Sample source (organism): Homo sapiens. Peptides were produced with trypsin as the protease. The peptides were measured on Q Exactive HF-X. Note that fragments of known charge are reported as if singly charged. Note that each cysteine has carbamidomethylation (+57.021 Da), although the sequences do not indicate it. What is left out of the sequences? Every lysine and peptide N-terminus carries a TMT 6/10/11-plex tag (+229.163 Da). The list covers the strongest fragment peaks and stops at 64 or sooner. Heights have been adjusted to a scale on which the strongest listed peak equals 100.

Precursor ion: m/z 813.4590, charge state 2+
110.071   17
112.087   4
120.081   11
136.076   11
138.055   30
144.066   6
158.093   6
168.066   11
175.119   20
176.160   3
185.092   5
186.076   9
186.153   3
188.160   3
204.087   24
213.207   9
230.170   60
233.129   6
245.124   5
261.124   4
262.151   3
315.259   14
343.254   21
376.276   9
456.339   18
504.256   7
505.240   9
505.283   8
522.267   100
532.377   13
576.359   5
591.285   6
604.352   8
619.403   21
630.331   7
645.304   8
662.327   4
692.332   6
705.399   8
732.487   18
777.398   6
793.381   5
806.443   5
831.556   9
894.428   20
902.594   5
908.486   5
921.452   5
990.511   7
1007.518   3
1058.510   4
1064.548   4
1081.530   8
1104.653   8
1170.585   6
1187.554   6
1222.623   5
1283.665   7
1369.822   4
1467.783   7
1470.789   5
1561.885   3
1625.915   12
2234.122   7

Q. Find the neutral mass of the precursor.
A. Neutral mass: 1624.903 Da; formula: (m/z − 1.00728) × 2.

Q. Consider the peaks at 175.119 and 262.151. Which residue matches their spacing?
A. A difference of 87.032 is observed; it matches serine (S), residue mass 87.032.

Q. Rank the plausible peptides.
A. ILYIVASDPYSR
Confidence in the match: firm

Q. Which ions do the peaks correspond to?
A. 112.087: immonium R-NH3; 136.076: immonium Y; 158.093: y1-NH3; 175.119: y1; 230.170: tag ion; 233.129: internal PY-CO; 245.124: y2-NH3; 261.124: internal PY; 262.151: y2; 315.259: a1; 343.254: b1; 456.339: b2; 504.256: y4-H2O; 505.240: y4-NH3; 522.267: y4; 619.403: b3; 732.487: b4; 831.556: b5; 894.428: y8; 902.594: b6; 1007.518: y9; 1104.653: b8; 1170.585: y10; 1283.665: y11; 1625.915: p

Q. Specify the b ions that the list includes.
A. b1, b2, b3, b4, b5, b6 and b8.

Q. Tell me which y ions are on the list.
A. y1, y2, y4, y8, y9, y10 and y11.